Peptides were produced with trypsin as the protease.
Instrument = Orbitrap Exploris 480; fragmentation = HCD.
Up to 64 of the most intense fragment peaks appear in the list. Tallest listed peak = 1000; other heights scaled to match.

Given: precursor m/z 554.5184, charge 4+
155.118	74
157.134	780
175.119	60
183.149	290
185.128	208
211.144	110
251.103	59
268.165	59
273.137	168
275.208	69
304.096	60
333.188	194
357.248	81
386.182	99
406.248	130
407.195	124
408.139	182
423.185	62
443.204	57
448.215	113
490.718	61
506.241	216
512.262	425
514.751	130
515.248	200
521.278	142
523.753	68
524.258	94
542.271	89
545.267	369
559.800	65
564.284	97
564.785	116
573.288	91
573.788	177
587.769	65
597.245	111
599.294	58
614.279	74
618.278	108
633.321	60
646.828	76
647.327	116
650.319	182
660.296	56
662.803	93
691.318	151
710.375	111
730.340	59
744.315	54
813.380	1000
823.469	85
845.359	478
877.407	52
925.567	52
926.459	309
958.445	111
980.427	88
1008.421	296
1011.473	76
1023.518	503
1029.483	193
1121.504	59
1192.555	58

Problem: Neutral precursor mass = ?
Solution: Multiplying (m/z − 1.00728) by 4 gives a neutral mass of 2214.044 Da.

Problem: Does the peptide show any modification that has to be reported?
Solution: No modification to report.

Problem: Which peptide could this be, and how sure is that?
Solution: ALTFHGVGMDYPIYEDMKK
ID confidence: 0.99

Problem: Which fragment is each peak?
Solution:
275.21 → y2
406.25 → y3
521.28 → y4
650.32 → y5
813.38 → y6
407.20 → y6²⁺
926.46 → y7
1023.52 → y8
512.26 → y8²⁺
185.13 → b2
1029.48 → b10
515.25 → b10²⁺
1192.56 → b11
268.17 → b3-H2O
1011.47 → b10-H2O
506.24 → b10-H2O²⁺
587.77 → b11-H2O²⁺
157.13 → a2
183.15 → internal PI-CO
211.14 → internal PI
304.10 → internal GMD
386.18 → internal TFH
408.14 → internal YED
443.20 → internal TFHG
618.28 → internal PIYED

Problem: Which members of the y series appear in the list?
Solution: y2, y3, y4, y5, y6, y7 and y8.